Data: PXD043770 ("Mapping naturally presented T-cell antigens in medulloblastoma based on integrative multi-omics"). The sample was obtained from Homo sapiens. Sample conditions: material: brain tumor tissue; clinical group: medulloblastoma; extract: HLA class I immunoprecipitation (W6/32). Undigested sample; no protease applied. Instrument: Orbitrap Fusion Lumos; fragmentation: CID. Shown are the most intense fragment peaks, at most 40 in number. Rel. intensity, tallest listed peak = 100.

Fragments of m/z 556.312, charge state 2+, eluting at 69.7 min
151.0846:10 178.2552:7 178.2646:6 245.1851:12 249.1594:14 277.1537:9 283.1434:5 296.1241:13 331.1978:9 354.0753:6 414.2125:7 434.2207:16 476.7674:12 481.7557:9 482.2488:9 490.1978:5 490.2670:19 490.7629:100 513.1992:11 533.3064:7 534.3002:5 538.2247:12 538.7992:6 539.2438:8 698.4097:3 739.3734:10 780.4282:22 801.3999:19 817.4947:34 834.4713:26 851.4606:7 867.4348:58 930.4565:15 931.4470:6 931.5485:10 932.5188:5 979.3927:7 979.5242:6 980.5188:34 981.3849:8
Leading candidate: IYHPDIQLL
Conf.: high
Calculated mass: 1110.6073 Da; Explained intensity: 48%; Cleavages seen: 5 of 8; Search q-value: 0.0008; Protein: Intermembrane lipid transfer protein VPS13C (VPS13C, Q709C8); Position in protein: 1310-1318; Protein's organism: Homo sapiens; Residues the ladder does not order: I1-Y2, P4-I6
Annotated peaks: 245.1851 y2, 249.1594 a2, 277.1537 b2, 414.2125 b3, 434.2207 b7^2+, 481.7557 b8-H2O^2+, 482.2488 b8-NH3^2+, 490.7629 b8^2+, 698.4097 y6, 739.3734 b6, 867.4348 b7, 980.5188 b8
Probably mixed in: IYDKFIAQL [z=2] - 331.1978 y3, 780.4282 b6, 834.4713 y7, 851.4606 b7, 979.5242 b8